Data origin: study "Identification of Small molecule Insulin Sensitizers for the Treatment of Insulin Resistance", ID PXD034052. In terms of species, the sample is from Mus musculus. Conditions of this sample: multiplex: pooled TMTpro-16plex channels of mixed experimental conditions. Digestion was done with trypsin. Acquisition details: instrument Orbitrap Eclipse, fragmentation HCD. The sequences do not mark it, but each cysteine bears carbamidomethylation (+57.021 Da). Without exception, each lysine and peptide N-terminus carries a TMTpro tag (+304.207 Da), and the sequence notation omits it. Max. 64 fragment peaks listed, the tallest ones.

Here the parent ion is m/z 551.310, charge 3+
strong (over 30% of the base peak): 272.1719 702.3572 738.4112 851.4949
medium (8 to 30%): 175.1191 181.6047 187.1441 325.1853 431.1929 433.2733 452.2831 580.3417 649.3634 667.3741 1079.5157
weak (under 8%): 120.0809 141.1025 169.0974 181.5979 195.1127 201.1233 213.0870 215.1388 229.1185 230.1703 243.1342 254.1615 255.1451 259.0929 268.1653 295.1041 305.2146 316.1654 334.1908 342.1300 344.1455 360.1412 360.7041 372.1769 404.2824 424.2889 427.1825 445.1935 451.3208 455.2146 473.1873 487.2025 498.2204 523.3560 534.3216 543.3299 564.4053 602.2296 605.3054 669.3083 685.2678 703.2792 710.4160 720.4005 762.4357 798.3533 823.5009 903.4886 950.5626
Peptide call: QFSALVPAFDPR
Confidence in the match: 99%
Formula: C71[13C]7H119N17[15N]2O20; Intensity explained: 68%; Cleavages seen: 9 of 11; From protein: E3 ubiquitin-protein ligase HECTD1 (Hectd1, Q69ZR2); Measured neutral mass: 1650.908 Da
Identified fragments:
imm F	120.0809
int(PA-CO)	141.1025
int(PA)	169.0974
y1	175.1191
int(DP)	213.0870
y2-H2O	254.1615
y2-NH3	255.1451
int(VPA)	268.1653
y2	272.1719
whole tag	305.2146
int(PAF)	316.1654
int(PAFD)	431.1929
b1	433.2733
b2	580.3417
y5	605.3054
b3-H2O	649.3634
b3	667.3741
y6	702.3572
a4	710.4160
b4-H2O	720.4005
b4	738.4112
a5	823.5009
b5	851.4949
b6	950.5626